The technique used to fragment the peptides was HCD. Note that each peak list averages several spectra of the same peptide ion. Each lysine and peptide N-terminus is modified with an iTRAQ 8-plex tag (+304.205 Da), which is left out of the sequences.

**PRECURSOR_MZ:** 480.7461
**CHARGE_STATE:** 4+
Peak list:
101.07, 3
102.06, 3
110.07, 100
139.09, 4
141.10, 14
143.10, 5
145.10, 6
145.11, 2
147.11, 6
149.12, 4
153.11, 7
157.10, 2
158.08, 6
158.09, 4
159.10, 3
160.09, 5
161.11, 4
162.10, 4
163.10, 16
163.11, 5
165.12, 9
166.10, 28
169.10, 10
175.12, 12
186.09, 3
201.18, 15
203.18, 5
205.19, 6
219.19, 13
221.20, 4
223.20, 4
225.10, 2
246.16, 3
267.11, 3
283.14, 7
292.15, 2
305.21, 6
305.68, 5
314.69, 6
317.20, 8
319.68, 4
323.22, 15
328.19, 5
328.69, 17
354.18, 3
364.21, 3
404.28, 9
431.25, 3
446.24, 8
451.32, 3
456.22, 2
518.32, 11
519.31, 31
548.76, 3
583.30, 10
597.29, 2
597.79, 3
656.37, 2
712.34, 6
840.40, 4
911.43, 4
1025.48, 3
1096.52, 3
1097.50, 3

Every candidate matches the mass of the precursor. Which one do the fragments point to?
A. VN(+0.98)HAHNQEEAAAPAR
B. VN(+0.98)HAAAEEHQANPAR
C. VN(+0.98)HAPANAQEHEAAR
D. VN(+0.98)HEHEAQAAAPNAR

VN(+0.98)HAPANAQEHEAAR, labeled C. Counting the matched b and y ions gives 8 for A, 8 for B, 19 for C and 6 for D.

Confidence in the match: 0.99
Peak labels:
y_1	175.12
y_2	246.16
y_3	317.20
y_4	446.24
y_5	583.30
y_5^2	292.15
y_6	712.34
y_7	840.40
y_8	911.43
y_8^2	456.22
y_9	1025.48
y_10	1096.52
y_10^2	548.76
y_11^2	597.29
b_1	404.28
b_2	519.31
b_3	656.37
b_3^2	328.69
b_4^2	364.21
y_1-17	158.09
b_3-18^2	319.68
AP-28 internal	141.10
AP internal	169.10
AN internal	186.09
EH internal	267.11
PAN internal	283.14
APAN internal	354.18
immonium Q	101.07
immonium E	102.06
immonium H	110.07
tag ion	305.21
y_11^2 M+1	597.79